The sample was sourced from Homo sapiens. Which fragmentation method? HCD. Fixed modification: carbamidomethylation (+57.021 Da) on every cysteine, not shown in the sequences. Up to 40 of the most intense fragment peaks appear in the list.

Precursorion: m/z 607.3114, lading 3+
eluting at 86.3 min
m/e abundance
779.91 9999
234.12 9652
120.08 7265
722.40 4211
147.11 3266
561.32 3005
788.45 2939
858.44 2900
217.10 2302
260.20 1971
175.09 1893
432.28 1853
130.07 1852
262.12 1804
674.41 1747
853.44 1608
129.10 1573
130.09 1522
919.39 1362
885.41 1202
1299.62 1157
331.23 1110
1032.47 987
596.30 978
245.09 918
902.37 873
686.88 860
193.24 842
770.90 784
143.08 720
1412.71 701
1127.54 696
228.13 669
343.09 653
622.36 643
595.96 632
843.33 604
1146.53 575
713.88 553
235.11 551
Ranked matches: {"NFDAERDALNIETAIK": "99%"}
PTMs: none; Theoretical neutral mass: 1818.9112 Da; Matched intensity: 78%; Order not shown by the fragments: R6-A8
Peak annotations:
F immonium	120.08
y1-H2O	129.10
y1-NH3	130.09
y1	147.11
int LN	228.13
a2	234.12
b2-NH3	245.09
y2	260.20
b2	262.12
y3	331.23
y4	432.28
y5	561.32
y11++	622.36
y6	674.41
y12++	686.88
y13-NH3++	713.88
y13++	722.40
y14-H2O++	770.90
y14++	779.91
y7	788.45
y15++	853.44
b8-NH3	902.37
b8	919.39
b9	1032.47
b10	1146.53